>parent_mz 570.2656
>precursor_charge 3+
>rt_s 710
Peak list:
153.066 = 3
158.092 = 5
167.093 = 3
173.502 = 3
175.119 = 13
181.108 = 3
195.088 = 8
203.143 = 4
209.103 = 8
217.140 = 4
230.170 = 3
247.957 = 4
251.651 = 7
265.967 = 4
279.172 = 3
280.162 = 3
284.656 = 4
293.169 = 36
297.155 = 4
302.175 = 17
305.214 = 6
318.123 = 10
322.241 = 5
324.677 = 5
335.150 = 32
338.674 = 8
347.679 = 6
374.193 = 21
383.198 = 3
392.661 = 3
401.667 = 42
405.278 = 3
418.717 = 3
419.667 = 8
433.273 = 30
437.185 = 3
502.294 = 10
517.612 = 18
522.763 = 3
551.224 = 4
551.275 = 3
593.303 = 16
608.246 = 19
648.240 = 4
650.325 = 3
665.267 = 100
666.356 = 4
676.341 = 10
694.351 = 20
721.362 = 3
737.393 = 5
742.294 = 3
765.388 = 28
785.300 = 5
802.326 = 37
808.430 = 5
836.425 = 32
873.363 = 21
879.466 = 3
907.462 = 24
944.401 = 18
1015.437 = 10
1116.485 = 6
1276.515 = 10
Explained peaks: 665.267 = y6, 401.667 = y7++, 802.326 = y7, 335.150 = y2, 836.425 = b5, 433.273 = b1, 765.388 = b4, 907.462 = b6, 873.363 = y8, 694.351 = b3, 608.246 = y5, 944.401 = y9, 593.303 = b2, 175.119 = y1, 676.341 = b3-H2O, 1276.515 = y12, 318.123 = y2-NH3, 1015.437 = y10, 195.088 = internal HG, 209.103 = internal AH, 1116.485 = y11, 305.214 = tag ion, 158.092 = y1-NH3, 737.393 = a4, 808.430 = a5, 785.300 = y7-NH3, 648.240 = y6-NH3, 551.224 = y4, 666.356 = a3, 437.185 = y8++, 181.108 = internal AH-CO, 392.661 = y7-H2O++, 879.466 = a6, 551.275 = b8++, 522.763 = b7++, 405.278 = a1, 167.093 = internal HG-CO
Candidate: [+304.2071]-QC[+57.0215]TAAAHGGSEC[+57.0215]R, 99%
Precursor error: +0.5 ppm; Matched intensity: 74%; Bond coverage: 11 of 12; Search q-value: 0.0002; Source protein: Adhesion G protein-coupled receptor B3 (Adgrb3, D4A831); Protein positions: 426-438

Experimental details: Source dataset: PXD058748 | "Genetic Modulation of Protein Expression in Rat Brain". Source species: Rattus norvegicus. The sample: material: whole brain. The enzyme used for digestion was trypsin. Mass spectrometer: Orbitrap Fusion. Fragmentation method: HCD.